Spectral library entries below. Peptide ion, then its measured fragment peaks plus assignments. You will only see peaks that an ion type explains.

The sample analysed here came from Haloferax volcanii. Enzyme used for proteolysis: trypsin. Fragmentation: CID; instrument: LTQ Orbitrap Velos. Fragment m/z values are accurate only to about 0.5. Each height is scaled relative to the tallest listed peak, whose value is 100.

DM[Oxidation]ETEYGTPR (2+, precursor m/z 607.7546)
262.98	13	b2
272.10	25	y2
373.21	13	y3
391.97	11	b3
393.07	3	b3 isotope
430.23	43	y4
431.29	4	y4 isotope
475.17	6	b4-H2O
476.07	3	b4-H2O isotope
493.22	11	b4
593.32	44	y5
594.31	12	y5 isotope
598.61	100	precursor-H2O++
622.32	8	b5
722.38	22	y6
723.41	7	y6 isotope
767.26	9	b6-H2O
768.36	3	b6-H2O isotope
785.19	18	b6
786.25	4	b6 isotope
823.42	27	y7
824.43	15	y7 isotope
842.32	9	b7
925.32	17	b8-H2O
926.40	4	b8-H2O isotope
943.33	26	b8
944.38	10	b8 isotope
952.44	36	y8
953.54	11	y8 isotope
How sure: 99%

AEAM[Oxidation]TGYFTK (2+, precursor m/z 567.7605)
201.11	14	b2
248.14	6	y2
272.16	10	b3
377.24	5	y3-H2O
395.25	15	y3
419.19	10	b4
467.87	72	y8++
520.34	8	b5
558.89	100	precursor-H2O++
615.33	24	y5
616.36	5	y5 isotope
716.39	38	y6
717.42	10	y6 isotope
722.30	5	b7-H2O
740.37	5	b7
845.45	6	y7-H2O
863.47	24	y7
864.48	9	y7 isotope
869.33	6	b8-H2O
887.52	6	b8
916.47	7	y8-H2O
934.51	66	y8
935.46	24	y8 isotope
988.54	7	b9
How sure: 99%

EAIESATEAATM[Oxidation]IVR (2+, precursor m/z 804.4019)
387.28	15	y3
534.29	25	y4
583.27	19	b6-H2O
617.25	10	y5-H2O
635.37	55	y5
636.40	11	y5 isotope
684.44	14	b7-H2O
704.44	14	y13++
706.41	66	y6
707.49	11	y6 isotope
777.60	100	y7
778.60	20	y7 isotope
813.45	11	b8-H2O
884.37	19	b9-H2O
888.59	10	y8-H2O
902.43	24	b9
906.52	32	y8
973.49	25	b10
1007.54	64	y9
1008.55	15	y9 isotope
1078.72	28	y10
1165.73	28	y11
1221.51	11	b12
1294.74	17	y12
1334.62	14	b13
1415.62	13	b14-H2O
1433.76	43	b14
1434.71	23	b14 isotope
How sure: 99%